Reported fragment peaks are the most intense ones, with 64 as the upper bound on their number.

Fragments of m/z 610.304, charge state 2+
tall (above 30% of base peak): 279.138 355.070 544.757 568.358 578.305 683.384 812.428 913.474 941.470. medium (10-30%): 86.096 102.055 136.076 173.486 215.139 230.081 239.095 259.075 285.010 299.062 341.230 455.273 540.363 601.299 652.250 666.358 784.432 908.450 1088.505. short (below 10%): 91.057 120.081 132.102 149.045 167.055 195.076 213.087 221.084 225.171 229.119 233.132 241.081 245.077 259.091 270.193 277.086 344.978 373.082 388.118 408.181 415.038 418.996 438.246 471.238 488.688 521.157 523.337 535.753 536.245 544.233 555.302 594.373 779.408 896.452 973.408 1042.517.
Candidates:
- RLANIDEEM[+15.9949]L	99%
Modified residues: oxidation on M9; Calculated mass: 1218.5914 Da; Matched intensity: 69%; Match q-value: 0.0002; Order not fixed by the main ion series: R1-L2
Annotation: 86.10: imm(L/I); 102.06: imm(E); 132.10: y1+; 215.14: y2-CH4SO+; 229.12: ID internal; 241.08: EE-H2O internal; 245.08: DE internal; 259.08: EM[+15.9949]-H2O internal; 259.09: EE internal; 270.19: b2+; 277.09: EM[+15.9949] internal; 279.14: y2+; 341.23: b3+; 408.18: y3+; 438.25: b4-NH3+; 455.27: b4+; 471.24: b8++; 521.16: DEEM[+15.9949] internal; 535.75: b9-H2O++; 536.25: b9-NH3++; 540.36: a5+; 544.76: b9++; 568.36: b5+; 578.31: precursor-CH4SO++; 601.30: precursor-H2O++; 652.25: y5+; 666.36: b6-NH3+; 683.38: b6+; 784.43: a7+; 812.43: b7+; 913.47: a8+; 941.47: b8+; 1088.51: b9+

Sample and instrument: Taxon: Homo sapiens. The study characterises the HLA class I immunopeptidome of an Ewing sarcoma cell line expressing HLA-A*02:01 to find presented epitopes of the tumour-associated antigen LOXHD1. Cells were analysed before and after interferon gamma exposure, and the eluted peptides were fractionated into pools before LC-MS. The workflow contained no protease digestion step. Fragmentation: HCD; instrument: Orbitrap Fusion.